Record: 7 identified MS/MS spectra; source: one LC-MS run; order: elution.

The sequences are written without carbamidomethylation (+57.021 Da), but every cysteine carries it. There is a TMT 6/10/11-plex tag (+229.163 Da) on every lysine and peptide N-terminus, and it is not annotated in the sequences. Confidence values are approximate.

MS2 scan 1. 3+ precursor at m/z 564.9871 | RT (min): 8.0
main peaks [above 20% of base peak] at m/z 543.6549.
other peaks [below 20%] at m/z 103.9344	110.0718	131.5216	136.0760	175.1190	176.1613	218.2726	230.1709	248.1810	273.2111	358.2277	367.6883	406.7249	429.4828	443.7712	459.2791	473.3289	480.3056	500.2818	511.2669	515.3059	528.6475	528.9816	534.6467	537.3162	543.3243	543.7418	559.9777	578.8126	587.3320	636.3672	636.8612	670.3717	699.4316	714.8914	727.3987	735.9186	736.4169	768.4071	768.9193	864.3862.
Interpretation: QTQM(ox)AATSRPK
How sure: 90%
Not ruled out: none found
Cleavages seen: 4 of 10; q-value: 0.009; Observed mass: 1691.939 Da
Annotation: precursor-CH4SO 3+ = 543.6549 | y2 = 473.3289 | tag ion = 230.1709 | b1 = 358.2277 | y4-NH3 = 699.4316 | b4-CH4SO = 670.3717 | b2 = 459.2791 | b3 = 587.3320

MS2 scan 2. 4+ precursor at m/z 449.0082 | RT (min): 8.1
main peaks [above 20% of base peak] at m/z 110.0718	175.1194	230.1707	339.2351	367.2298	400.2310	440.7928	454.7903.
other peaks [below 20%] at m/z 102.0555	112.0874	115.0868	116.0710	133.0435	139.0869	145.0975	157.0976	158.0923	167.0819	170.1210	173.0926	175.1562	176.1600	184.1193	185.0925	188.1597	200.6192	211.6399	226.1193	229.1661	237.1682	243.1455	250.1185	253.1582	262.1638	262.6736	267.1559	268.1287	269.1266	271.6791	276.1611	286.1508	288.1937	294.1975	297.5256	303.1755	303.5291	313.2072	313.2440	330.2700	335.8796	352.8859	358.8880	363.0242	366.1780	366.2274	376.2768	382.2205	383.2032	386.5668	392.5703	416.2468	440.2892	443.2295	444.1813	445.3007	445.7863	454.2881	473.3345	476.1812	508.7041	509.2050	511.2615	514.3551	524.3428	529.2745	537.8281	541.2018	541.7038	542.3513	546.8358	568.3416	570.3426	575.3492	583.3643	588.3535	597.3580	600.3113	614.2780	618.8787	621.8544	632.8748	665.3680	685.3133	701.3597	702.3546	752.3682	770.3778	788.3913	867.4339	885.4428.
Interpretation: HPSKPSTAEPQR
How sure: 99%
Not ruled out: none found
Cleavages seen: 11 of 11; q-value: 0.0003; Observed mass: 1792.004 Da
Annotation: tag ion = 230.1707 | b1 = 367.2298 | y3 = 400.2310 | b4 2+ = 454.7903 | H immonium = 110.0718 | y1 = 175.1194 | a1 = 339.2351 | y5 = 600.3113 | y7 = 788.3913 | y8 = 885.4428 | b3 2+ = 276.1611 | int(PS-CO) = 157.0976 | y3-NH3 = 383.2032 | y6 = 701.3597 | b4 3+ = 303.5291 | int(PSK) = 542.3513 | y4 = 529.2745 | y3 2+ = 200.6192 | b3-H2O 2+ = 267.1559 | y9 2+ = 621.8544 | int(PS) = 185.0925 | int(PS-H2O) = 167.0819 | int(PQ) = 226.1193 | E immonium = 102.0555 | b7 2+ = 597.3580 | b7-H2O 2+ = 588.3535 | y2-NH3 = 286.1508 | y4-H2O = 511.2615 | b1 2+ = 184.1193 | y2 = 303.1755 | y10 2+ = 665.3680 | b6 2+ = 546.8358 | b8 2+ = 632.8748 | int(SK) = 445.3007 | b5 3+ = 335.8796 | int(PSK-H2O) = 524.3428 | int(TA) = 173.0926 | y8 2+ = 443.2295 | y1-NH3 = 158.0923 | b4-H2O 2+ = 445.7863 | b6-H2O 2+ = 537.8281 | y3-H2O = 382.2205 | y8-H2O = 867.4339 | R-NH3 immonium = 112.0874 | int(TA-CO) = 145.0975 | y7-H2O = 770.3778

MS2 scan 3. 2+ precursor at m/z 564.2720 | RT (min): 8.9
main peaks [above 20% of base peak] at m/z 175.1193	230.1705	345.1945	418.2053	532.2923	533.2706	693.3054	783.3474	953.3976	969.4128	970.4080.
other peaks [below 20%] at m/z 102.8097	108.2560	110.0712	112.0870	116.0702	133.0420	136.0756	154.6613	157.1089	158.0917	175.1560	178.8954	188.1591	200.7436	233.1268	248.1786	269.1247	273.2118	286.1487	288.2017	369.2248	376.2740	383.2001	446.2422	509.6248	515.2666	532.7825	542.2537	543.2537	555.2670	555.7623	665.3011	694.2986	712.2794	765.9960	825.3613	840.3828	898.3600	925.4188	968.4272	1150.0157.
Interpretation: DTSCPYR
How sure: 90%
Not ruled out: none found
Cleavages seen: 5 of 6; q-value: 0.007; Observed mass: 1126.529 Da
Annotation: y1 = 175.1193 | tag ion = 230.1705 | b4 = 693.3054 | y6 = 783.3474 | b1 = 345.1945 | y3-NH3 = 418.2053 | b3 = 533.2706 | y1-NH3 = 158.0917 | C(cam) immonium = 133.0420 | R-NH3 immonium = 112.0870 | precursor-NH3 2+ = 555.7623 | b2 = 446.2422 | Y immonium = 136.0756 | precursor-H2O 2+ = 555.2670 | y1-H2O = 157.1089 | b3-H2O = 515.2666

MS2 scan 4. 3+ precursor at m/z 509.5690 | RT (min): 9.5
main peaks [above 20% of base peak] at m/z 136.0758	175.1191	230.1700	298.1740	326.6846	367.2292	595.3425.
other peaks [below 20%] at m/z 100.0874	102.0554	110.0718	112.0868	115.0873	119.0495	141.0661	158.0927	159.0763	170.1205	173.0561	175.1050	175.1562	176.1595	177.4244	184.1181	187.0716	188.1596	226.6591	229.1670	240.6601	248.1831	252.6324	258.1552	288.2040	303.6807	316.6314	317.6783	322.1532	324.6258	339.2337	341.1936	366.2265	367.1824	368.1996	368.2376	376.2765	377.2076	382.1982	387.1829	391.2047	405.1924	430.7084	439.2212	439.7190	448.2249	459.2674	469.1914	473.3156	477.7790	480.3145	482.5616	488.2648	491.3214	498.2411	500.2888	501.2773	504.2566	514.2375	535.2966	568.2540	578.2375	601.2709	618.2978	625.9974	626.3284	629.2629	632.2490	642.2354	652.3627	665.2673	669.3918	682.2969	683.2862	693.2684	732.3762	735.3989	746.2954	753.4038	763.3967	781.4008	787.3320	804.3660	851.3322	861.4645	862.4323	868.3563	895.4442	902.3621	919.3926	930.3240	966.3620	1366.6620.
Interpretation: HLDGENYM(ox)M(ox)R
How sure: 99%
Not ruled out: none found
Cleavages seen: 9 of 9; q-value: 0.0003; Observed mass: 1525.685 Da
Annotation: b1 = 367.2292 | tag ion = 230.1700 | b3 2+ = 298.1740 | Y immonium = 136.0758 | b4 2+ = 326.6846 | y1 = 175.1191 | b3 = 595.3425 | a1 = 339.2337 | y3-CH4SO = 405.1924 | b2 = 480.3145 | y5-CH4SO = 682.2969 | b4 = 652.3627 | E immonium = 102.0554 | y4-CH4SO = 568.2540 | H immonium = 110.0718 | b1 2+ = 184.1181 | y3 = 469.1914 | a5 = 753.4038 | y2 = 322.1532 | b5 2+ = 391.2047 | b5 = 781.4008 | y1-NH3 = 158.0927 | y2-CH4SO = 258.1552 | b6 = 895.4442 | b6 2+ = 448.2249 | int(GE) = 187.0716 | R-NH3 immonium = 112.0868 | b6-NH3 2+ = 439.7190 | b2 2+ = 240.6601 | b5-H2O 2+ = 382.1982 | y4 2+ = 316.6314 | int(GE-CO) = 159.0763 | b4-H2O 2+ = 317.6783 | b5-H2O = 763.3967 | y7-CH4SO = 868.3563 | y5 = 746.2954 | y4 = 632.2490 | b6-H2O 2+ = 439.2212 | int(DG) = 173.0561

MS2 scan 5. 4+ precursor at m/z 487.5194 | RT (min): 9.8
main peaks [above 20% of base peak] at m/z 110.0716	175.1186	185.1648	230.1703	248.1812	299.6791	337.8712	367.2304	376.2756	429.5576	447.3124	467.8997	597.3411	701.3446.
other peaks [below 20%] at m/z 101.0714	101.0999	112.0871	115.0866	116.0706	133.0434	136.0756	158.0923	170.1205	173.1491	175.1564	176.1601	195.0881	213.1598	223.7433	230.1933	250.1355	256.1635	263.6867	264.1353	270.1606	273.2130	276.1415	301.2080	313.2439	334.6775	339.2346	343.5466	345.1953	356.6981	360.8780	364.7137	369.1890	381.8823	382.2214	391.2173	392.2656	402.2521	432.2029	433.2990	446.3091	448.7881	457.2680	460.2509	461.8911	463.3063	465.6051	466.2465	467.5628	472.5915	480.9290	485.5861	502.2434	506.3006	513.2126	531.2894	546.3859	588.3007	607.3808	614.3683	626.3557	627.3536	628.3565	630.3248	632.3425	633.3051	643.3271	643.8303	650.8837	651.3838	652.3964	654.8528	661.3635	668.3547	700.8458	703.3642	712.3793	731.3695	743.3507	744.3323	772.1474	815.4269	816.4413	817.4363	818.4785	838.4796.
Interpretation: ATHKDCDDVAK
How sure: 99%
Not ruled out: none found
Cleavages seen: 10 of 10; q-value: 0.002; Observed mass: 1946.048 Da
Annotation: tag ion = 230.1703 | y2 = 447.3124 | H immonium = 110.0716 | b8 3+ = 467.8997 | y1 = 376.2756 | b8 2+ = 701.3446 | b5 3+ = 337.8712 | b7 3+ = 429.5576 | b5 2+ = 506.3006 | C(cam) immonium = 133.0434 | b2 = 402.2521 | b7 2+ = 643.8303 | b4 2+ = 448.7881 | b1 = 301.2080 | y3 = 546.3859 | b6 3+ = 391.2173 | b3 2+ = 270.1606 | a1 = 273.2130 | y10-NH3 2+ = 815.4269

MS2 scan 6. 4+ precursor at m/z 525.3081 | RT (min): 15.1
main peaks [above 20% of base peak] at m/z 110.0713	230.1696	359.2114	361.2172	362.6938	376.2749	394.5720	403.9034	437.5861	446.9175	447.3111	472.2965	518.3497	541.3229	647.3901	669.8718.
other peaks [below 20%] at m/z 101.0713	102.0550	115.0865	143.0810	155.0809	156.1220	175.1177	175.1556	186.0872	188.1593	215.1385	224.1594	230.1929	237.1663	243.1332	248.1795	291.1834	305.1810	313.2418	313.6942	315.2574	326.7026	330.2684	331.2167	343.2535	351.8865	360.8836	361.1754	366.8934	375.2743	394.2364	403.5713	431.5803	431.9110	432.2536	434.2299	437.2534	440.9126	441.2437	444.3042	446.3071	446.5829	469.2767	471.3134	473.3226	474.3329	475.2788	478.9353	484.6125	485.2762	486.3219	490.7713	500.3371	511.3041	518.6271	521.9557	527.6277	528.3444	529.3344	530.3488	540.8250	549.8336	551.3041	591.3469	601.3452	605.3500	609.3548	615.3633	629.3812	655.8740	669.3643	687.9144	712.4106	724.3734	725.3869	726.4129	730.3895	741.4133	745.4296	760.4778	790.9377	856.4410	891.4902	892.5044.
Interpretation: EIHDKQELEAAK
How sure: 99%
Not ruled out: none found
Cleavages seen: 11 of 11; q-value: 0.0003; Observed mass: 2097.203 Da
Annotation: b7 3+ = 446.9175 | b6 3+ = 403.9034 | tag ion = 230.1696 | y1 = 376.2749 | y2 = 447.3111 | y3 = 518.3497 | H immonium = 110.0713 | y4 = 647.3901 | b2 = 472.2965 | b4 2+ = 362.6938 | b5 2+ = 541.3229 | b7 2+ = 669.8718 | b5 3+ = 361.2172 | b1 = 359.2114 | b3 2+ = 305.1810 | b8 3+ = 484.6125 | b9 3+ = 527.6277 | y5 = 760.4778 | b6 2+ = 605.3500 | y4-H2O = 629.3812 | E immonium = 102.0550 | int(DKQE) = 730.3895 | b8 2+ = 726.4129 | a2 = 444.3042 | b3 = 609.3548 | Q immonium = 101.0713 | b9 2+ = 790.9377 | int(EL-CO) = 215.1385 | y9 2+ = 745.4296 | int(AA-CO) = 115.0865 | y8 2+ = 687.9144 | y2 2+ = 224.1594 | b10 3+ = 551.3041 | b3-H2O = 591.3469 | a1 = 331.2167 | int(KQE) = 615.3633 | int(KQ) = 486.3219 | int(DKQ) = 601.3452 | int(AA) = 143.0810 | y3-H2O = 500.3371 | int(EL) = 243.1332

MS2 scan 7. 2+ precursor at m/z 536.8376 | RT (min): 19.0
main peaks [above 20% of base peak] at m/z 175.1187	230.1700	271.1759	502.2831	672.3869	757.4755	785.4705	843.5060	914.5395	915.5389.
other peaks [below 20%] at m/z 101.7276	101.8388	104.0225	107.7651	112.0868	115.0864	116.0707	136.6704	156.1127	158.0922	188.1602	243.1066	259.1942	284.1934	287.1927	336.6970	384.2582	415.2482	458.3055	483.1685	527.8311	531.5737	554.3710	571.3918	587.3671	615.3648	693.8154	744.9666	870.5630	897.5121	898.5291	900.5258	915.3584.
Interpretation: GQSLGLIR
How sure: 99%
Not ruled out: none found
Cleavages seen: 7 of 7; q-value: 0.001; Observed mass: 1071.661 Da
Annotation: b5 = 672.3869 | y1 = 175.1187 | b6 = 785.4705 | tag ion = 230.1700 | y2-NH3 = 271.1759 | a6 = 757.4755 | b3 = 502.2831 | y1-NH3 = 158.0922 | R-NH3 immonium = 112.0868 | b4 = 615.3648 | y5 = 571.3918 | b2 = 415.2482 | b1 = 287.1927 | precursor-H2O 2+ = 527.8311 | y4 = 458.3055 | a4 = 587.3671 | y3-NH3 = 384.2582 | a1 = 259.1942 | y5-NH3 = 554.3710

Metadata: Sample source (organism): Gallus gallus. Experimental condition: strain: specific-pathogen-free chicken; material: bursa of Fabricius; fraction: 5. Proteins were digested with trypsin. MS instrument: Q Exactive Plus | fragmentation: HCD.